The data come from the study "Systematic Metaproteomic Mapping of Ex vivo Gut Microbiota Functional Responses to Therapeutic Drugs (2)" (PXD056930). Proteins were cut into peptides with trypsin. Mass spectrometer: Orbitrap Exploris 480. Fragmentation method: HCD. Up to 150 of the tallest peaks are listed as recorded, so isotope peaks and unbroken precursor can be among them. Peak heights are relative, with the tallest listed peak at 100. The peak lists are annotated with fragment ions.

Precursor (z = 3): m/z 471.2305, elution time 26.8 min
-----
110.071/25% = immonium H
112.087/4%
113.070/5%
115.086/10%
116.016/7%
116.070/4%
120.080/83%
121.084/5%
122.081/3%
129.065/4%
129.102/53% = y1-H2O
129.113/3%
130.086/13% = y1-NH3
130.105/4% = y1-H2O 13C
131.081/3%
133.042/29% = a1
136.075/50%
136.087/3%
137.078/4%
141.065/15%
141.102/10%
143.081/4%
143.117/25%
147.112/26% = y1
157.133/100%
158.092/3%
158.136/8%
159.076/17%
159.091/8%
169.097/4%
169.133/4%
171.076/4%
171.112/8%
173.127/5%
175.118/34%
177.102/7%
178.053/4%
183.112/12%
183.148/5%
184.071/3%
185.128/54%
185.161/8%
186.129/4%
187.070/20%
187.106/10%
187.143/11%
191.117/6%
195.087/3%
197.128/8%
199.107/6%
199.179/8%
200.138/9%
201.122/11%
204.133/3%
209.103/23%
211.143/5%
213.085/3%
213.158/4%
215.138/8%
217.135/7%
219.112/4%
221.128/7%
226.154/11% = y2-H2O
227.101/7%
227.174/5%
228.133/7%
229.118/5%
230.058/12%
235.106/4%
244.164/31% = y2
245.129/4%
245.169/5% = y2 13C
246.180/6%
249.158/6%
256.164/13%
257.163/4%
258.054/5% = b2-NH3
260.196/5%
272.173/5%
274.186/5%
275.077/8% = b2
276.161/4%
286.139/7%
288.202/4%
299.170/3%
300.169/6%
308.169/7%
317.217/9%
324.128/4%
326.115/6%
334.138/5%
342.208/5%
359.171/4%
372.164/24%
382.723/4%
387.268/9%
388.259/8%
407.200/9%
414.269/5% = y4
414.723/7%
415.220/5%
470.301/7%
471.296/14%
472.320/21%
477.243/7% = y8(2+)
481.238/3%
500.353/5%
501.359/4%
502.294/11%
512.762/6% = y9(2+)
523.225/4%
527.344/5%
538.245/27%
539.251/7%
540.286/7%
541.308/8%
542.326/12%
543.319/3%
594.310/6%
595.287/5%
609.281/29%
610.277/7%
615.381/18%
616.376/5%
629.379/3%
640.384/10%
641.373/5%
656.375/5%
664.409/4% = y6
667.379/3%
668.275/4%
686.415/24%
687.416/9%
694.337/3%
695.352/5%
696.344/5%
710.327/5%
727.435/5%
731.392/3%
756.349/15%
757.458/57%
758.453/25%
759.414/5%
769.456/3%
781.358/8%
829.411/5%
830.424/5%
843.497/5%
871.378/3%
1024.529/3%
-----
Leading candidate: C(cam)NLAC(cam)EHLGLPK
How sure: 85%
Other contenders: another sequence or form, 15%
Modifications: carbamidomethylation on C1 and carbamidomethylation on C5 | Molecular formula: C59H98N18O18S2 | Calculated monoisotopic mass: 1410.6748 Da | Bond coverage: 7 of 11 | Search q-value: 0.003 | Observed mass: 1410.670 Da | Specificity: one end was not made by the enzyme | Stretches of unproven order: C1-N2, C5-E6, H7-L8, G9-L10